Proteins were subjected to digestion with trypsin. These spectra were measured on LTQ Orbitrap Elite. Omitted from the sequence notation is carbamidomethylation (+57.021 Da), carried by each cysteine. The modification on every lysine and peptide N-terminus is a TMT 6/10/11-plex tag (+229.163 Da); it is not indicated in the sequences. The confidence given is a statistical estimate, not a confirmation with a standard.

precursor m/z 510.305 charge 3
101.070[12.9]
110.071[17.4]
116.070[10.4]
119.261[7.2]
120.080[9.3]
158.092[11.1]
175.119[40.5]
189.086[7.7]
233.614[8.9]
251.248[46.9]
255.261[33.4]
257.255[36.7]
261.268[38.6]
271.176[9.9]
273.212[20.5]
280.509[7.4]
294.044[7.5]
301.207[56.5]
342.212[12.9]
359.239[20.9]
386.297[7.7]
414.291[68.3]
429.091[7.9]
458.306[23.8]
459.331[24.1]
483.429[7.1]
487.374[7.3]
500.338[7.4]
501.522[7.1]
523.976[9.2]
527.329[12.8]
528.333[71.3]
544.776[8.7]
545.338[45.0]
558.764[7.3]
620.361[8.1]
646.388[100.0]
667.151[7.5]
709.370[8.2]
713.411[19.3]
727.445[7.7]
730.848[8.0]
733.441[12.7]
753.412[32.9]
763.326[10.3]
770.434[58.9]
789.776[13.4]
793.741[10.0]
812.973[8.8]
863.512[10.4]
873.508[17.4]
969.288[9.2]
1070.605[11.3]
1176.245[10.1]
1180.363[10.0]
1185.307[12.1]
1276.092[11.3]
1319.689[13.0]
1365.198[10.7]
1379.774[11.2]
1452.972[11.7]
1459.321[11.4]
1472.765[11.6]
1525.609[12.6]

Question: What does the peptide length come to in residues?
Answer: A total of 13 residues.

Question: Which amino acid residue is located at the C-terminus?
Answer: Residue: arginine (R).

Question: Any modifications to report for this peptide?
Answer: Modifications to report: none.

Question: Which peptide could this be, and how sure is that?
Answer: AINQGGLTSVAIR [very strong]

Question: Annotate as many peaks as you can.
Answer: y1 175.119, y3 359.239, y4 458.306, y5 545.338, y6 646.388, y9 873.508, b1 301.207, b2 414.291, b3 528.333, b5 713.411, b6 770.434, y1-NH3 158.092, y2-NH3 271.176, y3-NH3 342.212, y5-H2O 527.329, b6-NH3 753.412, a1 273.212, a2 386.297, a3 500.338, int TS 189.086, Q immonium 101.070

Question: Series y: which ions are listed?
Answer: y1, y3, y4, y5, y6 and y9.

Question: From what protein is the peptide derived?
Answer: 20S proteasome subunit alpha 1 (MGAL_10B071833, A0A8B6F3A2), residues 8 to 20.

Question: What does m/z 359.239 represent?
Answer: Ion: y3. m/z: 359.239. Corresponds to the last 3 residues (AIR), charge 1+.